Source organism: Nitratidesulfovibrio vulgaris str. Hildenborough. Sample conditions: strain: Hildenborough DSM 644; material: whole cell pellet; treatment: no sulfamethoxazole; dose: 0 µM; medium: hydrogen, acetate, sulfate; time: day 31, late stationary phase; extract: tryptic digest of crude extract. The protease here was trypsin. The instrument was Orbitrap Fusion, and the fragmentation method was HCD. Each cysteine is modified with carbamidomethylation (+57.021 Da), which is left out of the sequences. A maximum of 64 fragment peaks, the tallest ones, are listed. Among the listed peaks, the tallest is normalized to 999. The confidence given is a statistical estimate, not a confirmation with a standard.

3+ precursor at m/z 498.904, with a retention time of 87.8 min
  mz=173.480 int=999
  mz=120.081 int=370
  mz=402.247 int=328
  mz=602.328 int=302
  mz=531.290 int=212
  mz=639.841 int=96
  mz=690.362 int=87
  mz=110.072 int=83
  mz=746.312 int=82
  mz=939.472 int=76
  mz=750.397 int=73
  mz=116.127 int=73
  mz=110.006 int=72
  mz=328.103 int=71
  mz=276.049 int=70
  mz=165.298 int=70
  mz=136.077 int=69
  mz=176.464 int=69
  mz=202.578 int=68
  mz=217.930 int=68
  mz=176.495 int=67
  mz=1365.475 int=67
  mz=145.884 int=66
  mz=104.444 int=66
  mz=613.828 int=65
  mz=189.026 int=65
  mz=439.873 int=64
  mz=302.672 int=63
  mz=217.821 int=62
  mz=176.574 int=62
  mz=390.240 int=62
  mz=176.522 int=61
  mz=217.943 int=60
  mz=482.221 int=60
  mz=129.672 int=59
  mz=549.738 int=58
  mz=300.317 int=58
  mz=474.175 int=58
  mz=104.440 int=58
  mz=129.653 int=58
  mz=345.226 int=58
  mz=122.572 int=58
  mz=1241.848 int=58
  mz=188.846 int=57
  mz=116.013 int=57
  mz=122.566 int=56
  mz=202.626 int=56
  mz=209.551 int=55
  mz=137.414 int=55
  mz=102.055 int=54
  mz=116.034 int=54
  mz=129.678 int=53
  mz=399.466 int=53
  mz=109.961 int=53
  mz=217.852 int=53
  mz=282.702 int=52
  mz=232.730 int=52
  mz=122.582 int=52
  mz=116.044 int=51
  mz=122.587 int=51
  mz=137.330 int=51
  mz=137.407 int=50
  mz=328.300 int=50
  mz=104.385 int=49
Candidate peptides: {"SGESHTFFAEGGIR": "strong"}
Modified residues: none
Molecular formula: C65H95N19O22
Calculated mass: 1493.6899 Da
Explained intensity: 25%
Source protein: DNA gyrase subunit B (gyrB, Q72G57)
Species: Nitratidesulfovibrio vulgaris
Stretches of unproven order: S1-F7, G12-R14
Ion assignments:
- 102.055: imm. E
- 110.072: imm. H
- 120.081: imm. F
- 345.226: y3
- 402.247: y4
- 531.290: y5
- 602.328: y6
- 746.312: b7